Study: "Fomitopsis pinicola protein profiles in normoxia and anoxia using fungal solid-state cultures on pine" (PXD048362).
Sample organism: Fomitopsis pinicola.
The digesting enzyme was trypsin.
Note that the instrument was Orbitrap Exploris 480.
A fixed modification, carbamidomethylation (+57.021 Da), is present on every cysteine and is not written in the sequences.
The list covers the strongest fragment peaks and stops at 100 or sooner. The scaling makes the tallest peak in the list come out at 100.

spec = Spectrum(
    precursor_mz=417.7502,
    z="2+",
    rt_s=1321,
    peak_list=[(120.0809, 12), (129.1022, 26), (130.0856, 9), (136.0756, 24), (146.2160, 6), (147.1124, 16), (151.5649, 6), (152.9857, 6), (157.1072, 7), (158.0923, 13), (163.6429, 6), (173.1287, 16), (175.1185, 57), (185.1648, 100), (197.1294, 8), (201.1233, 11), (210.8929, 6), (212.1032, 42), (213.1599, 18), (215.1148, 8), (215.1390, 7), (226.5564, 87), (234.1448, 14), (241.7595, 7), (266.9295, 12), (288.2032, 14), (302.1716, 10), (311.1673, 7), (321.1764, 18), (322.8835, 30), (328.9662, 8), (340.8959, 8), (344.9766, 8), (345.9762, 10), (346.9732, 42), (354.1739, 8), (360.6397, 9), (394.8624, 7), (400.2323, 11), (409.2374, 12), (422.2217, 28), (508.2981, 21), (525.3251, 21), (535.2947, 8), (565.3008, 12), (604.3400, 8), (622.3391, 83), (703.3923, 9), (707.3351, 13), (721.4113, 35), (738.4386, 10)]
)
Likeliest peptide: IVSLTSSK 0.99
Theoretical neutral mass: 833.4858 Da; Precursor mass error: +0.0 ppm; Explained intensity: 39%; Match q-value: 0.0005; Protein: Homoserine dehydrogenase (FOMPIDRAFT_1118818, S8EBS9); Neutral mass: 833.486 Da; Order taken from the database: S3-L4
Annotation: y1-H2O at 129.1022, y1-NH3 at 130.0856, y1 at 147.1124, a2 at 185.1648, b2 at 213.1599, y2 at 234.1448, int. SLT at 302.1716, y3 at 321.1764, precursor-NH3++ at 409.2374, y4 at 422.2217, y6 at 622.3391, y7-H2O at 703.3923, y7 at 721.4113